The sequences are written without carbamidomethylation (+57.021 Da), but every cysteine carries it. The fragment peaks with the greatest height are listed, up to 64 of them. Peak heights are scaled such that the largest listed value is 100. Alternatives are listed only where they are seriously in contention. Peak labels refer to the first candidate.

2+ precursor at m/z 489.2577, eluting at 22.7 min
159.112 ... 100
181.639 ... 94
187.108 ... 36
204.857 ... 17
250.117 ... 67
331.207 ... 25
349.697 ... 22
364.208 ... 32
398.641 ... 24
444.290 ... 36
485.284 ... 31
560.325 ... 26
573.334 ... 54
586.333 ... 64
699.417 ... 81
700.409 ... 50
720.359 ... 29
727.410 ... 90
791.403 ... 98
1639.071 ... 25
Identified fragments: a2 (159.112), b2 (187.108), y3 (331.207), y4 (444.290), y5 (573.334), y6 (720.359), y7-CH4SO (727.410), y7 (791.403)
Peptide matches:
#1 SVAM(+15.99)ELVGR (99%)
Molecular formula: C40H72N12O14S
Calculated mass: 976.5012 Da
Precursor mass error: -0.3 ppm
Share of listed intensity explained: 47%
Backbone bonds with an ion: 5 of 8
Source protein: Serine/threonine-protein kinase TOR1 (TOR1, P35169)
Position in protein: 686-694
Taxon: Saccharomyces cerevisiae
Peptide ends: one end was not made by the enzyme
Residues the ladder does not order: S1-V2, V7-R9

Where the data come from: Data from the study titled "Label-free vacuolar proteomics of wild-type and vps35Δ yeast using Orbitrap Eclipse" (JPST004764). The sample is from Saccharomyces cerevisiae. Conditions of this sample: strain: BY4741; material: isolated vacuoles; genotype: wild type; time: stationary phase. Digestion enzyme: trypsin. Measured on Orbitrap Eclipse (HCD).